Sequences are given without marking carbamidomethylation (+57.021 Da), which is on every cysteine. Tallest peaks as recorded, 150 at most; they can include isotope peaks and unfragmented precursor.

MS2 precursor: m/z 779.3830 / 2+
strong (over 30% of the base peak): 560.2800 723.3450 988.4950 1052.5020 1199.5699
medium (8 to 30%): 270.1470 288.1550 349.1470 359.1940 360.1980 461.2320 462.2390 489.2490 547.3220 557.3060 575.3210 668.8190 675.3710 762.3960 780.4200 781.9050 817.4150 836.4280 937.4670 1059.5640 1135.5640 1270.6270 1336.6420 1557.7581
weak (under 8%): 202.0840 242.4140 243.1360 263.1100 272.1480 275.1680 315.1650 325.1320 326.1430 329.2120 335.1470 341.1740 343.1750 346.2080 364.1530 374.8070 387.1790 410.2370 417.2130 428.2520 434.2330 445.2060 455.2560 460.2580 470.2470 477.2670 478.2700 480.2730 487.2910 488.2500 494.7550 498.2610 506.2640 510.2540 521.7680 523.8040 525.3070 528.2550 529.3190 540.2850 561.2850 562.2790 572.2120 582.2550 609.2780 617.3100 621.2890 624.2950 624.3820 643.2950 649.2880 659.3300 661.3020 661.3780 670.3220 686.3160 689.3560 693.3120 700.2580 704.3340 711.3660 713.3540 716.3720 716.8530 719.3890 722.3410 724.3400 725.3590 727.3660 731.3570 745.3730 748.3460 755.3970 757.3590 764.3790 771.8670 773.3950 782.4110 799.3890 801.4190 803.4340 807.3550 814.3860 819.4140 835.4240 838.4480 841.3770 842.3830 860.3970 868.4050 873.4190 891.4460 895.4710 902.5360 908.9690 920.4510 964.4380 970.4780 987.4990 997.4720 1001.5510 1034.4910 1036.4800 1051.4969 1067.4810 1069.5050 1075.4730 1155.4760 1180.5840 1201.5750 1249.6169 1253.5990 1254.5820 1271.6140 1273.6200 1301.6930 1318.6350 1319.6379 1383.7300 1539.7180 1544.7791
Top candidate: SSLAFDTIYAEGQR - 0.50 / SSLAFDTLYAEGQR - 0.50
Mass alone cannot separate the I and L versions.
Neutral mass: 1556.751 Da
Identified fragments, assuming the first:
* 270.15 = b(3)-H2O
* 288.16 = b(3)
* 343.18 = y(3)-NH3
* 359.19 = b(4)
* 360.20 = b(4) 13C
* 364.15 = int. FDT
* 478.27 = a(5)
* 488.25 = b(5)-H2O
* 489.25 = y(4)
* 506.26 = b(5)
* 560.28 = y(5)
* 561.29 = y(5) 13C
* 621.29 = b(6)
* 704.33 = b(7)-H2O
* 722.34 = b(7)
* 723.35 = y(6)
* 727.37 = y(13)-NH3^2
* 817.42 = b(8)-H2O
* 819.41 = y(7)-NH3
* 835.42 = b(8)
* 836.43 = y(7)
* 920.45 = y(8)-NH3
* 937.47 = y(8)
* 1034.49 = y(9)-H2O
* 1051.50 = b(10)-H2O
* 1052.50 = y(9)
* 1069.51 = b(10)
* 1199.57 = y(10)
* 1253.60 = y(11)-NH3
* 1270.63 = y(11)
* 1557.76 = p

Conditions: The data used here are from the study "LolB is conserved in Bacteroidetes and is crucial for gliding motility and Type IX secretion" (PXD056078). Species of origin: Flavobacterium johnsoniae. The peptides come from proteins digested with trypsin. The data come from timsTOF Pro.